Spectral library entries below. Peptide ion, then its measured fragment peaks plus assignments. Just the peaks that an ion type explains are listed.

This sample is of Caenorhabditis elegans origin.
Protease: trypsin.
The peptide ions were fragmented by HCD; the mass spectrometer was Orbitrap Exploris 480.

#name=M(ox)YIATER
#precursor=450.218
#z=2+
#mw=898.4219
# Ion m/z, rel_int, Ion
136.075, 353, imm(Y)
158.091, 137, y1-NH3
175.119, 999, y1
283.109, 470, a2
304.161, 177, y2
311.102, 165, b2
405.202, 146, y3
418.219, 769, precursor-CH4SO++
424.190, 145, b3
441.210, 472, precursor-H2O++
441.705, 157, precursor-NH3++
476.244, 661, y4
589.331, 656, y5
752.386, 224, y6
Conf.: 0.99

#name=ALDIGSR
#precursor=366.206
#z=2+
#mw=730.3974
# Ion m/z, rel_int, Ion
145.060, 487, GS internal
157.133, 877, a2
158.091, 71, y1-NH3
175.118, 266, y1
185.127, 257, b2
201.122, 179, LD-CO internal
229.118, 105, LD internal
245.122, 20, y2-NH3
262.150, 21, y2
286.138, 37, DIG internal
300.155, 110, b3
302.146, 65, y3-NH3
319.171, 249, y3
373.171, 35, DIGS internal
432.254, 469, y4
530.256, 31, y5-NH3
547.280, 999, y5
660.365, 47, y6
Conf.: 0.98

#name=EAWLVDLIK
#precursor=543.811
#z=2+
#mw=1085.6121
# Ion m/z, rel_int, Ion
129.102, 124, y1-H2O
130.086, 126, y1-NH3
147.112, 184, y1
159.091, 999, imm(W)
173.091, 350, a2
183.076, 157, b2-H2O
201.085, 76, b2
260.196, 111, y2
369.154, 258, b3-H2O
373.279, 88, y3
435.262, 286, y7-NH3++
488.304, 334, y4
587.372, 584, y5
700.456, 773, y6
886.533, 212, y7
Conf.: 0.99

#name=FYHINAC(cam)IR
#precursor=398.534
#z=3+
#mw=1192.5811
# Ion m/z, rel_int, Ion
120.080, 999, imm(F)
133.043, 40, imm(C(cam))
136.075, 172, imm(Y)
158.092, 30, y1-NH3
175.118, 141, y1
223.155, 35, HI-CO internal
251.150, 31, HI internal
273.132, 30, YH-CO internal
288.201, 107, y2
301.128, 181, YH internal
373.685, 28, b6++
414.211, 44, YHI internal
433.719, 39, y7-NH3++
442.229, 116, y7++
519.267, 70, y4
523.762, 68, y8++
633.307, 168, y5
729.367, 34, y6-NH3
746.391, 231, y6
Conf.: 0.99

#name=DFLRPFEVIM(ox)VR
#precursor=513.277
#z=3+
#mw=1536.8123
# Ion m/z, rel_int, Ion
120.080, 257, imm(F)
175.118, 93, y1
235.106, 999, a2
263.101, 173, b2
266.650, 59, b4++
267.654, 60, y4++
357.222, 95, y3-CH4SO
421.221, 168, y3
470.306, 157, y4-CH4SO
532.281, 64, b4
534.305, 336, y4
549.821, 86, y9-CH4SO++
569.374, 139, y5-CH4SO
581.819, 114, y9++
582.324, 130, y9++ isotope
606.363, 496, y10-CH4SO++
629.352, 67, y10-H2O++
633.373, 152, y5
638.361, 652, y10++
762.413, 109, y6
776.400, 66, b6
905.447, 300, b7
942.536, 92, y8-CH4SO
1004.518, 75, b8
1006.537, 94, y8
Conf.: 0.99

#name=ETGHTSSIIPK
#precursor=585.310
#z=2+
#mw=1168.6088
# Ion m/z, rel_int, Ion
129.102, 164, y1-H2O
130.086, 61, y1-NH3
147.112, 194, y1
226.154, 137, y2-H2O
244.164, 999, y2
357.252, 55, y3
441.753, 84, y8++
576.302, 208, precursor-H2O++
682.272, 125, b7-H2O
700.290, 57, b7
745.444, 53, y7
795.359, 149, b8-H2O
813.372, 210, b8
908.440, 69, b9-H2O
926.457, 168, b9
Conf.: 0.99